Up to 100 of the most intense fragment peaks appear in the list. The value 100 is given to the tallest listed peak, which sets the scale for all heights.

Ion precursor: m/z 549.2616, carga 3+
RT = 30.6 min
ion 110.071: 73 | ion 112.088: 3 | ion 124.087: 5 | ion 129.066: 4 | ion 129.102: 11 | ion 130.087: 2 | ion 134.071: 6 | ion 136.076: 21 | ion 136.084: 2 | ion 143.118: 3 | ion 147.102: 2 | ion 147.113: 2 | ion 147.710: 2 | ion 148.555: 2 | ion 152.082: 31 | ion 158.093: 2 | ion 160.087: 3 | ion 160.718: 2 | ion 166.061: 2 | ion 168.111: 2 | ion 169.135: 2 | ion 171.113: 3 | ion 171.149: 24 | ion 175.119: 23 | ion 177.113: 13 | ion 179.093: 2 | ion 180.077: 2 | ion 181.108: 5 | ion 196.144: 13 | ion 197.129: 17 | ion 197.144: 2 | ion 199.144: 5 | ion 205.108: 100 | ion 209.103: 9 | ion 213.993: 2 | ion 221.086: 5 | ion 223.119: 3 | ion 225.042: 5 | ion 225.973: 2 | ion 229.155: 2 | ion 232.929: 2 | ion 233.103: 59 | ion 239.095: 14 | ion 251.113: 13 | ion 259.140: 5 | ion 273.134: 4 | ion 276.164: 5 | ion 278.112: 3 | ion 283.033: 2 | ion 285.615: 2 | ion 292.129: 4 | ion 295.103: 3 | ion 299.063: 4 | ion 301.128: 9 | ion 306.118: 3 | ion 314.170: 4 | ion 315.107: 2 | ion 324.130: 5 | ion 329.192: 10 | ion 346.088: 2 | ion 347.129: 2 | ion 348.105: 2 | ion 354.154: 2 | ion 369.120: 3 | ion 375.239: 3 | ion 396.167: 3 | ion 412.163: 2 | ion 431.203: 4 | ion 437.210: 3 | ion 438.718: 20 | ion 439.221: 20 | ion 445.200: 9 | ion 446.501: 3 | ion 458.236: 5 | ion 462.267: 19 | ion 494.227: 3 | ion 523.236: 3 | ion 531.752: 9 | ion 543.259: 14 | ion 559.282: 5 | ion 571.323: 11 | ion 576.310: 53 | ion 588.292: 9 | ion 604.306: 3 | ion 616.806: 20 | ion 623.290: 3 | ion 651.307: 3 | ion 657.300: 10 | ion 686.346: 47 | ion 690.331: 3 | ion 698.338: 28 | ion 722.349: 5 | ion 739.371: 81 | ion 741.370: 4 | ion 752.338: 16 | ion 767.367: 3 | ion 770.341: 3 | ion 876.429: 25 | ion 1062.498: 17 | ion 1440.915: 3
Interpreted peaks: 175.119 (y1 +R); 276.164 (y2 +T); 375.239 (y3 +V); 462.267 (y4 +S); 576.310 (y5 +N); 739.371 (y6 +Y); 876.429 (y7 +H); 438.718 (y7^2); 1062.498 (y9 +GE); 531.752 (y9^2); 588.292 (y10^2 +L); 616.806 (y11^2 +G); 698.338 (y12^2 +Y); 180.077 (b1 +[+42.0106]-H); 251.113 (b2 +A); 770.341 (b7); 158.093 (y1-NH3); 259.140 (y2-NH3); 559.282 (y5-NH3); 722.349 (y6-NH3); 494.227 (y8-H2O^2); 523.236 (y9-NH3^2); 233.103 (b2-H2O); 396.167 (b3-H2O); 623.290 (b6-H2O); 752.338 (b7-H2O); 445.200 (b8-H2O^2); 152.082 (a1); 223.119 (a2); 543.259 (precursor-H2O^3); 143.118 (internal-GL-CO); 171.113 (internal-GL); 273.134 (internal-HY-CO); 278.112 (internal-YN); 292.129 (internal-AYG); 301.128 (internal-HY); 306.118 (internal-GEH-H2O); 324.130 (internal-GEH); 110.071 (immonium H); 112.088 (immonium R-NH3); 136.076 (immonium Y); 439.221 (y7^2 iso1)
Suggested sequence: [+42.0106]-HAYGLGEHYNSVTR (0.99)
PTMs: acetylation on the N-terminus
Molecular formula: C72H104N22O23
Calculated monoisotopic mass: 1644.7645 Da
Precursor error: -0.9 ppm
Source protein: Deubiquitinase OTUD6B (OTUD6B, Q8N6M0)
Organism: Homo sapiens

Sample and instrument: Sample origin: Homo sapiens. Proteolysis: trypsin. Fragmentation used: HCD.